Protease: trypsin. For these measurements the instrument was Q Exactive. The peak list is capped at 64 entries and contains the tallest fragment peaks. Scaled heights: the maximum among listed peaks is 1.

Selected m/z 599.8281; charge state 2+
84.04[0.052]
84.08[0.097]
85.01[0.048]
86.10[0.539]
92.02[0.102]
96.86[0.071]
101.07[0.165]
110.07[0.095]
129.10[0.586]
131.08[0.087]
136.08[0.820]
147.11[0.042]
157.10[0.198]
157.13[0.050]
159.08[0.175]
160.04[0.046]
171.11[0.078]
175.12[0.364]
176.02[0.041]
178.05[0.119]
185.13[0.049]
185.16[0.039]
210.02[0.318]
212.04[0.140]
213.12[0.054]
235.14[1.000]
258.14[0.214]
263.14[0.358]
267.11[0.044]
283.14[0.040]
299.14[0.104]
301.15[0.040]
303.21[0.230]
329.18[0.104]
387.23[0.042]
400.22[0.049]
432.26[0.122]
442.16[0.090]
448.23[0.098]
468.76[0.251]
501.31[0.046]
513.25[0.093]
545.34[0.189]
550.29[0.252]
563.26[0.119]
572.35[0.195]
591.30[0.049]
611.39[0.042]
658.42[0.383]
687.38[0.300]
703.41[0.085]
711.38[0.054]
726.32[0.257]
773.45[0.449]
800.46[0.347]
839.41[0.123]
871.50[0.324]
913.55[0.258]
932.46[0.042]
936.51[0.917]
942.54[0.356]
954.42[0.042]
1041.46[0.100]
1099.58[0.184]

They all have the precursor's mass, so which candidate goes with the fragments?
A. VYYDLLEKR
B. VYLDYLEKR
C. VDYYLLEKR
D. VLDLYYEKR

Option A: VYYDLLEKR.

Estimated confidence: 99%
Ions assigned:
| m/z | ion |
|---|---|
| 175.12 | y1+ |
| 303.21 | y2+ |
| 432.26 | y3+ |
| 545.34 | y4+ |
| 658.42 | y5+ |
| 773.45 | y6+ |
| 387.23 | y6++ |
| 936.51 | y7+ |
| 468.76 | y7++ |
| 1099.58 | y8+ |
| 550.29 | y8++ |
| 263.14 | b2+ |
| 235.14 | a2+ |
| 258.14 | int EK |
| 442.16 | int YYD |
| 84.04 | Imm-E-H2O |
| 84.08 | Imm-K-NH3 |
| 86.10 | Imm-L/I |
| 136.08 | Imm-Y |